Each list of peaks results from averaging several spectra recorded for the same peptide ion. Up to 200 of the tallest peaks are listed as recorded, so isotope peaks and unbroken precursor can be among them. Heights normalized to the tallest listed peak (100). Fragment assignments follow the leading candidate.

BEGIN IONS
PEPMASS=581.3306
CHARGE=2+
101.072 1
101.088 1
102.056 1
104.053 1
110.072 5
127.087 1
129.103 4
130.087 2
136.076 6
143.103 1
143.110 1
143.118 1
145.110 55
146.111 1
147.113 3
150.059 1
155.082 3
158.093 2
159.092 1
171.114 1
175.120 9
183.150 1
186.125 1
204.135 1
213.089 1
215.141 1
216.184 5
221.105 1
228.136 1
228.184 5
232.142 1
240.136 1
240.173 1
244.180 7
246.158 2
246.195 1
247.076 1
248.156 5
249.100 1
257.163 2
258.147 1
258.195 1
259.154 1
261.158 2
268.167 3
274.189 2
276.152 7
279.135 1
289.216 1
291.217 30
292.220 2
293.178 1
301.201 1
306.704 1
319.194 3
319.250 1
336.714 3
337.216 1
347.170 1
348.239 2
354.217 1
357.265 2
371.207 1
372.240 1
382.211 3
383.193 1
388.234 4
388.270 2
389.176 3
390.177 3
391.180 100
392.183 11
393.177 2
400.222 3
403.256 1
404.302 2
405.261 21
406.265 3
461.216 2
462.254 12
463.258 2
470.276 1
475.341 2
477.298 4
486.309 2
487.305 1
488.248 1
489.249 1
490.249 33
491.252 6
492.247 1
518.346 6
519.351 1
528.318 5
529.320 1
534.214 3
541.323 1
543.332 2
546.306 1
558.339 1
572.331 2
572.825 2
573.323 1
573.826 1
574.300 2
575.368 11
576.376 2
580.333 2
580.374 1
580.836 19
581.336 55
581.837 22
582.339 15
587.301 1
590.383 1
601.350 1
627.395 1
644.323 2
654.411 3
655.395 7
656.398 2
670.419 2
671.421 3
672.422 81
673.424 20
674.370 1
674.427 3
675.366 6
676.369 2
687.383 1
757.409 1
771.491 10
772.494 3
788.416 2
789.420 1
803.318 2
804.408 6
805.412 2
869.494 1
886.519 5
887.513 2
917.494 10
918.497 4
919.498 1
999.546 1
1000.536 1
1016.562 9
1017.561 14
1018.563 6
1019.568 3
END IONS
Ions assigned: imm M (104.053), PG-CO internal (127.087), GL-CO internal (143.118), cleaved tag (145.110), cleaved tag isotope (146.111), PG internal (155.082), GL internal (171.114), LN internal (228.136), a(1) (248.156), PGL internal (268.167), y(1)-NH3 (274.189), b(1) (276.152), y(1) (291.217), y(1) isotope (292.220), y(5)++ (336.714), y(5)++ isotope (337.216), PGLN internal (382.211), y(2)-NH3 (388.234), b(2) (391.180), b(2) isotope (392.183), y(2) (405.261), y(2) isotope (406.265), a(3) (462.254), a(3) isotope (463.258), b(3) (490.249), b(3) isotope (491.252), b(3) 2nd isotope (492.247), y(3) (518.346), y(3) isotope (519.351), y(4)-NH3 (558.339), precursor-H2O++ (572.331), precursor-NH3++ (572.825), precursor-NH3++ isotope (573.323), precursor-NH3++ 2nd isotope (573.826), y(4) (575.368), y(4) isotope (576.376), precursor++ (581.336), precursor++ isotope (581.837), precursor++ 2nd isotope (582.339), b(4) (587.301), b(5) (644.323), y(5)-NH3 (655.395), y(5)-NH3 isotope (656.398), y(5) (672.422), y(5) isotope (673.424), y(5) 2nd isotope (674.427), b(6) (757.409), y(6) (771.491), y(6) isotope (772.494), y(7)-NH3 (869.494), y(7) (886.519), y(7) isotope (887.513)
Best candidate: [iTRAQ4plex]-MDVPGLNK[iTRAQ4plex] (prob. 99%)
Modified residues: an iTRAQ 4-plex tag on the N-terminus and an iTRAQ 4-plex tag on K8; Monoisotopic mass: 1160.6467 Da; Backbone bonds with an ion: 7 of 7

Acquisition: Sample source (organism): Plasmodium falciparum. Fragmented by HCD.